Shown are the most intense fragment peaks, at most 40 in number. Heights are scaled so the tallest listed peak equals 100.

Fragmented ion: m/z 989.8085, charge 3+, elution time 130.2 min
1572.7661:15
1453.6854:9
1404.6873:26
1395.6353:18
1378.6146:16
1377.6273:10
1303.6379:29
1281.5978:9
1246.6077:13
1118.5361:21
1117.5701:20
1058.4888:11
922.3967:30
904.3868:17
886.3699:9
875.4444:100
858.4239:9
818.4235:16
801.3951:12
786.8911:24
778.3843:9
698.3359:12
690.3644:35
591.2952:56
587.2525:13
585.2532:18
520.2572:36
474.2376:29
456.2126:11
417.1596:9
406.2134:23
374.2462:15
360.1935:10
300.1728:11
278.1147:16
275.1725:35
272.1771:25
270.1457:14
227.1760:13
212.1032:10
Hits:
1) WLDGDSTFPVYNPATGEELGQVANMGAK 99%
Mods: none
Chemical formula: C131H195N33O44S
Precursor mass error: +9.4 ppm
Explained intensity: 88%
Source protein: Succinate-semialdehyde dehydrogenase (NEMVEDRAFT_v1g162370, A7RT61)
Observed mass: 2966.404 Da
Peak identities: 875.44 [y9], 591.30 [y6], 520.26 [y5], 690.36 [y7], 275.17 [y3], 922.40 [b8], 1303.64 [y13], 474.24 [internal PVYN], 1404.69 [y14], 272.18 [a2], 786.89 [y16++], 406.21 [y4], 1117.57 [y11], 1395.64 [b12], 585.25 [internal PATGEE], 904.39 [b8-H2O], 818.42 [y8], 1378.61 [b12-NH3], 278.11 [internal YN], 1572.77 [y16], 270.15 [internal PAT], 587.25 [b5], 1246.61 [y12], 801.40 [y8-NH3], 456.21 [internal PATGE], 300.17 [b2], 360.19 [internal PVY], 212.10 [internal NP], 1377.63 [b12-H2O], 778.38 [y16-NH3++], 1281.60 [b11], 858.42 [y9-NH3]

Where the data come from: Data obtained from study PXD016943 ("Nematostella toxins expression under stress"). Sample: Nematostella vectensis. Recorded for this sample: material: whole polyps (3 females pooled); strain: North Carolina population; treatment: control (20 °C, normal conditions). Peptides were produced with trypsin as the protease. Run on Q Exactive, fragmented with HCD.